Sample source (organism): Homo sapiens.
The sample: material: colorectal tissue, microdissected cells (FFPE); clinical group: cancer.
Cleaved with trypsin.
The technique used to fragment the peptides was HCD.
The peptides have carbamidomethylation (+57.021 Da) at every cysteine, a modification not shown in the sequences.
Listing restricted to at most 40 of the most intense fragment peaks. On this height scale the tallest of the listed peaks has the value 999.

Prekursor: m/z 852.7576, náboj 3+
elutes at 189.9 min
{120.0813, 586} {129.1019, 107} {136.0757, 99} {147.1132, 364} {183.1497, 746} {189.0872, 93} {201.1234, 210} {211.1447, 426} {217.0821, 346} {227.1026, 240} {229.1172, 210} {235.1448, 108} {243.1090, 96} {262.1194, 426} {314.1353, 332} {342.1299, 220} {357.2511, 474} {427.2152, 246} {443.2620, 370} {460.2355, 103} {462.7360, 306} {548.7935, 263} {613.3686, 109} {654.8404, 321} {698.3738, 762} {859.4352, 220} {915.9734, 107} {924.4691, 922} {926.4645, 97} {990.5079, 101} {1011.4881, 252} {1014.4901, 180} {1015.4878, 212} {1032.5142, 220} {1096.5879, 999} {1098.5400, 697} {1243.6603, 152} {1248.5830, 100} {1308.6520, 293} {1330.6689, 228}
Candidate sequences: {"SEPLPTFNQFSPISSPEPEDPIK": "very strong, 99%"}
Modified residues: none
Elemental formula: C116H174N26O39
Calculated mass: 2555.2431 Da
Error: +3.1 ppm
Share of listed intensity explained: 73%
Bond coverage: 11 of 22
From protein: Zinc finger protein 592 (ZNF592, Q92610)
Species: Homo sapiens
Precursor neutral mass: 2555.251 Da
Residues whose order the peaks leave open: S1-E2, P5-Q9, F10-S11, P12-I13, P16-E17, P18-D20, P21-I22
Ion assignments: immonium F 120.0813; y(1)-H2O 129.1019; y(1) 147.1132; int(PL-CO) 183.1497; a(2) 189.0872; int(IS) 201.1234; int(PL) 211.1447; b(2) 217.0821; int(EP) 227.1026; int(NQ) 243.1090; int(FN) 262.1194; b(3) 314.1353; int(PED) 342.1299; y(3) 357.2511; b(4) 427.2152; y(8)^2 462.7360; y(12)^2 654.8404; y(6) 698.3738; y(8) 924.4691; y(9) 1011.4881; b(9) 1014.4901; b(9) isotope 1015.4878; y(10) 1098.5400; b(11) 1248.5830; y(12) 1308.6520